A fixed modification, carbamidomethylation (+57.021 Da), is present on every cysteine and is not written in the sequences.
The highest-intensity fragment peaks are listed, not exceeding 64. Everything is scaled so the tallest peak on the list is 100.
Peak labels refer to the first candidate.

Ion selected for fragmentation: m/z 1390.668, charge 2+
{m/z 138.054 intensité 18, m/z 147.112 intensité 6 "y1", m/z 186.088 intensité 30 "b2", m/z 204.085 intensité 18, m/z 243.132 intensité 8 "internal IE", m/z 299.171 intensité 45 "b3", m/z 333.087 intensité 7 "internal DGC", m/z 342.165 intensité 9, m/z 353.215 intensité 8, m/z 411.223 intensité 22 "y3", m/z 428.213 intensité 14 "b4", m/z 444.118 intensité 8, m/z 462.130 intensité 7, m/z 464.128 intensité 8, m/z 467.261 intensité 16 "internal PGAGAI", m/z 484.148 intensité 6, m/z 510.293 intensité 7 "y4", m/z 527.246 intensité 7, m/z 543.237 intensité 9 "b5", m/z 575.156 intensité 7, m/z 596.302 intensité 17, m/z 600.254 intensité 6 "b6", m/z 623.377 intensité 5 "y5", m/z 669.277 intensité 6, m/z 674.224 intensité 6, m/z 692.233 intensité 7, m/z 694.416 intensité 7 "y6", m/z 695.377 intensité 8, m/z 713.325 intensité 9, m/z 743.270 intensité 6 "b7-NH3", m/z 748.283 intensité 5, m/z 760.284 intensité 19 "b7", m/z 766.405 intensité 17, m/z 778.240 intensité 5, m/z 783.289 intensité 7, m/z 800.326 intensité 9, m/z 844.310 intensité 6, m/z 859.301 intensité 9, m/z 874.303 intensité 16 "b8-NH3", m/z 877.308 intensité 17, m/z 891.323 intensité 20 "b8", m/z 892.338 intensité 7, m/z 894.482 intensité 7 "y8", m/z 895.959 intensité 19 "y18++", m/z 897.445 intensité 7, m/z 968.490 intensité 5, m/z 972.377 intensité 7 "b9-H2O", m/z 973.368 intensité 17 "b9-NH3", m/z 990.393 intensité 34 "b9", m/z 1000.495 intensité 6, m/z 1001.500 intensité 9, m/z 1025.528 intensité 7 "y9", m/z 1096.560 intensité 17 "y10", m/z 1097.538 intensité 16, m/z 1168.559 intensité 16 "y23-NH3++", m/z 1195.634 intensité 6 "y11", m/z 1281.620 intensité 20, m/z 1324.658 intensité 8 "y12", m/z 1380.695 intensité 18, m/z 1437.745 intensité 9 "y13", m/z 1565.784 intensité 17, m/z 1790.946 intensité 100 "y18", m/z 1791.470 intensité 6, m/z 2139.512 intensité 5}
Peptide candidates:
1. NAIEDGCMVPGAGAIEVAMAEALVTYK [0.99]
Calculated mass: 2779.3231 Da | Cleavages seen: 19 of 26 | From protein: T-complex protein 1 subunit zeta-2 (CCT6B, Q92526) | Organism: Homo sapiens | Precursor neutral mass: 2779.321 Da

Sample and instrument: The sample was sourced from Homo sapiens. Conditions of this sample: material: ejaculated spermatozoa. Cleaved with trypsin. The method of fragmentation was HCD.